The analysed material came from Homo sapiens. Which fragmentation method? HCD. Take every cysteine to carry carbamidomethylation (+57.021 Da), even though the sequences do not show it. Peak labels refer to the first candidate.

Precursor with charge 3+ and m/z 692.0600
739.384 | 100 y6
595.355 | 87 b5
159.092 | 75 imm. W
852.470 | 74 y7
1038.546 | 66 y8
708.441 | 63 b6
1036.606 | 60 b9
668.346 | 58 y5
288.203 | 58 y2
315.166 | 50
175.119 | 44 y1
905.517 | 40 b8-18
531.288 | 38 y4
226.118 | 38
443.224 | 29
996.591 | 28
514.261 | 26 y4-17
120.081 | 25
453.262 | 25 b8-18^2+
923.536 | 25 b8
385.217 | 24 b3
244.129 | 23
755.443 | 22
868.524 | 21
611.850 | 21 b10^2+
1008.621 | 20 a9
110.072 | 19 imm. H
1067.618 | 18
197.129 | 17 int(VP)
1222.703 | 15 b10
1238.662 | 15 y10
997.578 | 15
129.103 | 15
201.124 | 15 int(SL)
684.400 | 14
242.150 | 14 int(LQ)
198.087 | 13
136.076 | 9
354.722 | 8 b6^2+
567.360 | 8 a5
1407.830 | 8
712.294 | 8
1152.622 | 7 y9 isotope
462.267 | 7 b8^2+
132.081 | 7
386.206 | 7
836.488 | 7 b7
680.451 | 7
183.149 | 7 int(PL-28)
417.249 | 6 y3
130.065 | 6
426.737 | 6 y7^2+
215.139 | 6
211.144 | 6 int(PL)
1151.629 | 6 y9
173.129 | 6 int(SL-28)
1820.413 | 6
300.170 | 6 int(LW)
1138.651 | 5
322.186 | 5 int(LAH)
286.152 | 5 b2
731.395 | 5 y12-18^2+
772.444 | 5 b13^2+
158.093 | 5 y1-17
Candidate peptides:
1) REVPLLQSLWLAHNEIR	0.99
From protein: Immunoglobulin superfamily containing leucine-rich repeat protein (ISLR, O14498) | Protein positions: 71-87 | Species: Homo sapiens | Neutral mass: 2073.158 Da